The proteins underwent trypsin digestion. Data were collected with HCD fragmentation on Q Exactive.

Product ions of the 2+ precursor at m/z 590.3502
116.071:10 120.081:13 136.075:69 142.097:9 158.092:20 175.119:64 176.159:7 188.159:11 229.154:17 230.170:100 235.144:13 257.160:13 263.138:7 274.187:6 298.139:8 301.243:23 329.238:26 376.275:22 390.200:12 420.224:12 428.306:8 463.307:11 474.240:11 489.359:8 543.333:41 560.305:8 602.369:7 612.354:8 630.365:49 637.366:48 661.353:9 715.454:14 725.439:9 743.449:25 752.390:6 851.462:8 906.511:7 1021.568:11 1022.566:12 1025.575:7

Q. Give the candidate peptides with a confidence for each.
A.
* (+229.16)-VVDSLYVR, 99%

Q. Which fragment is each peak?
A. 175.119 = y_1, 274.187 = y_2, 637.366 = y_5, 752.390 = y_6, 851.462 = y_7, 329.238 = b_1, 428.306 = b_2, 543.333 = b_3, 630.365 = b_4, 743.449 = b_5, 906.511 = b_6, 158.092 = y_1-NH3, 257.160 = y_2-NH3, 420.224 = y_3-NH3, 612.354 = b_4-H2O, 725.439 = b_5-H2O, 301.243 = a_1, 602.369 = a_4, 715.454 = a_5, 235.144 = internal YV-CO, 263.138 = internal YV, 136.075 = Y immonium, 230.170 = tag ion

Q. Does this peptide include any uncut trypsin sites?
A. Missed cleavages: none.